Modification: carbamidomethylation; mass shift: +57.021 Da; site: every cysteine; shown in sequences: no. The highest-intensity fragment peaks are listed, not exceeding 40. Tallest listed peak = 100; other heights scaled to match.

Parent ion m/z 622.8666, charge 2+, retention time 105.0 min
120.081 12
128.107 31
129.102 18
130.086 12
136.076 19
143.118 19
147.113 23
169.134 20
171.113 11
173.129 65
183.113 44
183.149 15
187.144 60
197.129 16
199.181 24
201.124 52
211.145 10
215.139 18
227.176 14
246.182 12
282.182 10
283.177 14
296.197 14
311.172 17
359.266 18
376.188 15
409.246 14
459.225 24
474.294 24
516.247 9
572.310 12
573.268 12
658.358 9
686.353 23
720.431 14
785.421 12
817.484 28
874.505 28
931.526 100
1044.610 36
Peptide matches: {"VTLGGPVFDLVK": "firm"}
Monoisotopic mass: 1243.7176 Da | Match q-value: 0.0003 | Source protein: Glutamate--tRNA ligase (gltX, Q8RDZ8) | Residues: 311-322 | Taxon: Fusobacterium nucleatum
Peaks accounted for: y1+ +K = 147.113, y2+ +V = 246.182, y3+ +L = 359.266, y4+ +D = 474.294, y6+ +VF = 720.431, y7+ +P = 817.484, y7++ = 409.246, y8+ +G = 874.505, y9+ +G = 931.526, y10+ +L = 1044.610, b2+ +VT = 201.124, y1-H2O+ = 129.102, y1-NH3+ = 130.086, b2-H2O+ = 183.113, b3-H2O+ = 296.197, a2+ = 173.129, internal LG-CO = 143.118, internal PV-CO = 169.134, internal LG = 171.113, internal TL-CO = 187.144, internal PV = 197.129, internal TL = 215.139, internal GGPV = 311.172, internal FDL = 376.188, internal PVFD = 459.225, internal PVFDL = 572.310, F immonium = 120.081

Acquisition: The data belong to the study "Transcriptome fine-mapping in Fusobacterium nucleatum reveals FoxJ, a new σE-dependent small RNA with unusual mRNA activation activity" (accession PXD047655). The sample was sourced from Fusobacterium nucleatum subsp. nucleatum ATCC 23726. Protease: trypsin. Mass spectrometer Orbitrap Fusion, fragmentation HCD.